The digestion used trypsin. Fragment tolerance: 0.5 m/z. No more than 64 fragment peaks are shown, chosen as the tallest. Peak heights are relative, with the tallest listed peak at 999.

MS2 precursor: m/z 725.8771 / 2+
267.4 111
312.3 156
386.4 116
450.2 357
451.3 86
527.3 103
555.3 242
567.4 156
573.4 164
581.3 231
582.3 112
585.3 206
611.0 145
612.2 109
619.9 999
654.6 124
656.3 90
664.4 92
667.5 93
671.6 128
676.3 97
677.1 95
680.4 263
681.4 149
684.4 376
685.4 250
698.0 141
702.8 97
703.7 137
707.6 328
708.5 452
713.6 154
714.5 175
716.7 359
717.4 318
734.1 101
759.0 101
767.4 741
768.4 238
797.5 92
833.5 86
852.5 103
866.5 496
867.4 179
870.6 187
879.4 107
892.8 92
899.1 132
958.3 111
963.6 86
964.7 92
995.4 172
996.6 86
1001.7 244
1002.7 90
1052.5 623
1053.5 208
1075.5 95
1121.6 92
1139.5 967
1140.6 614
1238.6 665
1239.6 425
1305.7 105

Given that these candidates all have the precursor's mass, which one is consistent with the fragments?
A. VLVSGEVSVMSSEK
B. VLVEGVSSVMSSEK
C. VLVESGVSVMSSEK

It is A, VLVSGEVSVMSSEK. Count the b and y ions that match: 16 for A, 12 for B and 14 for C.

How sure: 99%
Fragment ions:
619.9	y12^2
1139.5	y11
767.4	y7
1238.6	y12
1052.5	y10
1140.6	y11 M+1
866.5	y8
1239.6	y12 M+1
684.4	b7
716.7	prec-H2O^2
450.2	y4
680.4	y6
1001.7	b10
768.4	y7 M+1
581.3	y5
1053.5	y10 M+1
585.3	b6
870.6	b9
867.4	y8 M+1
995.4	y9
312.3	b3
567.4	b6-H2O
681.4	y6 M+1
582.3	y5 M+1
852.5	b9-H2O
1121.6	y11-H2O
1002.7	b10 M+1
451.3	y4 M+1
996.6	y9 M+1